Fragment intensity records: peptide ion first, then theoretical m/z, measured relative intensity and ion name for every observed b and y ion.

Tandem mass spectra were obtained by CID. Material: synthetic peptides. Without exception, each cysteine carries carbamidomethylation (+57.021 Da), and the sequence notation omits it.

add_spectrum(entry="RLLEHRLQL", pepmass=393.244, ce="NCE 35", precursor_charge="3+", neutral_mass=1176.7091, msms=[(132.102, 6.38, "y(1)"), (260.160, 2.13, "y(2)"), (270.192, 6.38, "b(2)"), (325.193, 27.66, "b(5)^2"), (333.706, 23.40, "y(5)^2"), (373.245, 8.51, "y(3)"), (383.277, 19.16, "b(3)"), (403.243, 27.66, "b(6)^2"), (454.769, 2.13, "y(7)^2"), (459.785, 23.40, "b(7)^2"), (511.311, 2.13, "y(8)^2"), (512.319, 44.68, "b(4)"), (523.815, 100.00, "b(8)^2"), (529.346, 23.40, "y(4)"), (649.378, 4.26, "b(5)"), (666.405, 8.51, "y(5)")])

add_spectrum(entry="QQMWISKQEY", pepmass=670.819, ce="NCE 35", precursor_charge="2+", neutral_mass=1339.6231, msms=[(257.124, 7.14, "b(2)"), (311.124, 3.57, "y(2)"), (388.165, 7.14, "b(3)"), (439.182, 7.14, "y(3)"), (515.761, 3.57, "b(8)^2"), (542.760, 7.14, "y(8)^2"), (567.277, 25.00, "y(4)"), (574.244, 7.14, "b(4)"), (580.282, 60.69, "b(9)^2"), (654.309, 100.00, "y(5)"), (687.328, 10.71, "b(5)"), (767.393, 46.44, "y(6)"), (774.360, 7.14, "b(6)"), (902.455, 7.14, "b(7)"), (953.473, 17.86, "y(7)"), (1030.514, 7.14, "b(8)"), (1084.513, 14.28, "y(8)")])

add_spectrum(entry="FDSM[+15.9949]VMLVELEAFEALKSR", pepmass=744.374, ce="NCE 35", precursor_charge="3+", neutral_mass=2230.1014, msms=[(262.151, 1.00, "y(2)"), (263.103, 7.00, "b(2)"), (350.135, 3.00, "b(3)"), (390.246, 3.00, "y(3)"), (461.261, 3.00, "y(8)^2"), (497.170, 3.00, "b(4)"), (503.330, 2.00, "y(4)"), (525.783, 2.00, "y(9)^2"), (574.367, 3.00, "y(5)"), (582.325, 4.00, "y(10)^2"), (596.238, 7.00, "b(5)"), (646.846, 13.00, "y(11)^2"), (696.380, 27.00, "y(12)^2"), (703.410, 3.00, "y(6)"), (727.279, 9.00, "b(6)"), (752.922, 16.00, "y(13)^2"), (818.442, 100.00, "y(14)^2"), (840.363, 4.00, "b(7)"), (850.478, 3.00, "y(7)"), (867.977, 66.99, "y(15)^2"), (921.515, 5.00, "y(8)"), (939.431, 1.00, "b(8)"), (941.494, 18.99, "y(16)^2"), (985.010, 87.01, "y(17)^2"), (1029.002, 1.00, "b(18)^2"), (1042.524, 20.00, "y(18)^2"), (1050.558, 2.00, "y(9)")])

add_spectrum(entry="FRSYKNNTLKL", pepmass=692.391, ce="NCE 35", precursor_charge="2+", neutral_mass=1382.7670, msms=[(260.197, 6.00, "y(2)"), (304.177, 4.00, "b(2)"), (391.209, 3.00, "b(3)"), (415.758, 2.00, "y(7)^2"), (455.730, 2.00, "b(7)^2"), (474.329, 3.00, "y(4)"), (497.290, 5.00, "y(8)^2"), (506.254, 3.00, "b(8)^2"), (554.272, 18.01, "b(4)"), (562.796, 13.00, "b(9)^2"), (588.372, 2.00, "y(5)"), (618.857, 7.00, "y(10)^2"), (626.844, 100.00, "b(10)^2"), (682.367, 12.00, "b(5)"), (796.410, 4.00, "b(6)"), (830.509, 2.00, "y(7)"), (910.453, 6.00, "b(7)"), (993.573, 4.00, "y(8)"), (1011.501, 5.00, "b(8)"), (1080.605, 6.00, "y(9)"), (1124.585, 27.00, "b(9)")])

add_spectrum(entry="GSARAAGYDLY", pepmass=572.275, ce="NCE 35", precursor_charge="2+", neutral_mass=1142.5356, msms=[(182.081, 14.00, "y(1)"), (295.165, 11.00, "y(2)"), (372.199, 4.00, "b(4)"), (410.192, 16.00, "y(3)"), (425.196, 7.00, "b(9)^2"), (443.236, 6.00, "b(5)"), (481.738, 100.00, "b(10)^2"), (500.248, 2.00, "y(9)^2"), (514.273, 16.00, "b(6)"), (543.764, 3.00, "y(10)^2"), (630.277, 7.00, "y(5)"), (701.314, 2.00, "y(6)"), (734.358, 36.01, "b(8)"), (772.351, 1.00, "y(7)"), (849.385, 24.00, "b(9)"), (962.469, 46.00, "b(10)")])

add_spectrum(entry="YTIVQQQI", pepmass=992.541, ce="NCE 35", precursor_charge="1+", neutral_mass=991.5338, msms=[(378.202, 5.00, "b(3)"), (388.219, 14.00, "y(3)"), (477.271, 13.00, "b(4)"), (516.278, 20.00, "y(4)"), (605.329, 24.00, "b(5)"), (615.346, 22.00, "y(5)"), (728.430, 11.00, "y(6)"), (733.388, 60.01, "b(6)"), (829.478, 2.00, "y(7)"), (861.446, 100.00, "b(7)")])

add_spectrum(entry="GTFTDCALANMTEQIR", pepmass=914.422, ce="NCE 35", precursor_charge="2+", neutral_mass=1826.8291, msms=[(288.203, 8.00, "y(2)"), (407.193, 1.00, "b(4)"), (416.262, 26.00, "y(3)"), (522.219, 6.00, "b(5)"), (538.282, 4.00, "y(9)^2"), (545.304, 34.01, "y(4)"), (573.800, 7.00, "y(10)^2"), (646.352, 45.00, "y(5)"), (653.816, 2.00, "y(11)^2"), (682.250, 5.00, "b(6)"), (711.329, 3.00, "y(12)^2"), (753.287, 15.00, "b(7)"), (761.853, 8.00, "y(13)^2"), (777.392, 32.01, "y(6)"), (835.387, 11.00, "y(14)^2"), (866.371, 29.00, "b(8)"), (885.911, 20.00, "y(15)^2"), (891.435, 100.00, "y(7)"), (937.408, 26.00, "b(9)"), (962.472, 95.02, "y(8)"), (1051.451, 14.00, "b(10)"), (1075.556, 34.01, "y(9)"), (1146.594, 26.00, "y(10)"), (1182.492, 17.00, "b(11)"), (1283.539, 9.00, "b(12)"), (1306.624, 22.00, "y(11)"), (1412.582, 11.00, "b(13)"), (1421.651, 9.00, "y(12)"), (1522.699, 9.00, "y(13)"), (1540.641, 10.00, "b(14)"), (1653.725, 35.01, "b(15)"), (1669.767, 7.00, "y(14)")])

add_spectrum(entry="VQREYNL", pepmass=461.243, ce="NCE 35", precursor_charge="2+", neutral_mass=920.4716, msms=[(228.134, 14.14, "b(2)"), (246.145, 15.22, "y(2)"), (338.674, 3.26, "b(5)^2"), (347.680, 2.17, "y(5)^2"), (384.235, 14.14, "b(3)"), (395.696, 100.00, "b(6)^2"), (409.208, 6.52, "y(3)"), (411.709, 7.61, "y(6)^2"), (513.278, 10.87, "b(4)"), (538.251, 3.26, "y(4)"), (676.341, 42.38, "b(5)"), (694.352, 35.86, "y(5)"), (790.384, 23.91, "b(6)"), (822.410, 5.44, "y(6)")])